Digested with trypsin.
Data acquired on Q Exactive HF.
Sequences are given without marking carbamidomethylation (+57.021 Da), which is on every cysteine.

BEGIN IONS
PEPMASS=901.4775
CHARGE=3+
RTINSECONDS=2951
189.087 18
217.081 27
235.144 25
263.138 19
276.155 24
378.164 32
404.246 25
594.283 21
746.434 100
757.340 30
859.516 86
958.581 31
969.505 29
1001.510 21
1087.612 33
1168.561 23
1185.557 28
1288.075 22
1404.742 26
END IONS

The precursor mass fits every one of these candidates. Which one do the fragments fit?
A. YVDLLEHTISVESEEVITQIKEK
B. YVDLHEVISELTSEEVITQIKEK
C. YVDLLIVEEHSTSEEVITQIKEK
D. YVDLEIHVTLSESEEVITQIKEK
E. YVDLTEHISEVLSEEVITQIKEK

YVDLHEVISELTSEEVITQIKEK (B). The b and y ion matches total 7 for A, 11 for B, 8 for C, 8 for D and 8 for E.

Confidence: confident
Fragment ions: 276.155 y2, 404.246 y3, 746.434 y6, 859.516 y7, 958.581 y8, 1087.612 y9, 1404.742 y12, 263.138 b2, 378.164 b3, 757.340 b6, 969.505 b8, 1185.557 b10, 235.144 a2, 189.087 internal TS, 217.081 internal SE